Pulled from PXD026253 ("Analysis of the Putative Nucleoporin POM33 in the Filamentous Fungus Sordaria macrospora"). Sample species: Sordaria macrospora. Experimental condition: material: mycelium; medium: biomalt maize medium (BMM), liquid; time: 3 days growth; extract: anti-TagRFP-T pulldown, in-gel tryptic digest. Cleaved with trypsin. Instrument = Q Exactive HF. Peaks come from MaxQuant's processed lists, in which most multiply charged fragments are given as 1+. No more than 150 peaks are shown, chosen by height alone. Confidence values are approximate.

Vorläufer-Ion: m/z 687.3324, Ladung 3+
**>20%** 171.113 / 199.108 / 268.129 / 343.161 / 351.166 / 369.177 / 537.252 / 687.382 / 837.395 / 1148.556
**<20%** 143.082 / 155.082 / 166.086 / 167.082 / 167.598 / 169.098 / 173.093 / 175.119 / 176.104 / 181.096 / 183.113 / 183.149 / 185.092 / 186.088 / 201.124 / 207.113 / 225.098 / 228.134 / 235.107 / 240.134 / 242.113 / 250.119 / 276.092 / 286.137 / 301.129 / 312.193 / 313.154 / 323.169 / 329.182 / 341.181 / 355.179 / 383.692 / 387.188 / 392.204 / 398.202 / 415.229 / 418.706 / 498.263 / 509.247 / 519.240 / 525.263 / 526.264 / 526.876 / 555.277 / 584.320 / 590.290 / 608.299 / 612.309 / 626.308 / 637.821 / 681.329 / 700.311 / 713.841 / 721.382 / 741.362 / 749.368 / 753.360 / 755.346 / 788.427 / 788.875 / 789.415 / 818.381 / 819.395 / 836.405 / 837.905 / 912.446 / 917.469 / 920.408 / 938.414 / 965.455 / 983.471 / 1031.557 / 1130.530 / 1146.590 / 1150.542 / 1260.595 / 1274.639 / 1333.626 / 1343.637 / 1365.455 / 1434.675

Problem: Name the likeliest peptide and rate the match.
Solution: TPSTPAATGQPLTHYHSFF
Confidence: almost certain

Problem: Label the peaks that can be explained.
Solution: 1148.556: y9 | 199.108: b2 | 268.129: b3-H2O | 837.395: y15++ | 369.177: b4-H2O | 171.113: a2 | 537.252: y4 | 938.414: y7 | 169.098: int PA | 240.134: int PAA | 526.264: y8++ | 286.137: b3 | 207.113: int SF-CO | 341.181: int TPAA | 626.308: b7 | 1130.530: y9-H2O | 235.107: int SF | 1434.675: y12 | 301.129: int HY | 167.082: int PS-H2O | 1343.637: b14-NH3 | 912.446: b10 | 749.368: int PLTHYH | 166.086: y1 | 387.188: b4 | 700.311: y5 | 612.309: int PLTHY | 313.154: y2 | 398.202: int PAATG | 608.299: b7-H2O | 225.098: int HS | 1333.626: y11 | 185.092: int PS | 186.088: int GQ | 920.408: y7-H2O | 788.875: y14++ | 555.277: b6 | 155.082: int AT-H2O | 681.329: precursor-H2O+++ | 519.240: y4-H2O | 181.096: b2-H2O | 312.193: int PLT | 173.093: int AT | 525.263: int PSTPAA | 753.360: y13++ | 143.082: int AA

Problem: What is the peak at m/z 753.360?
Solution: m/z: 753.360 | Ion: y13++ | Description: the last 13 residues (ATGQPLTHYHSFF), charge 2+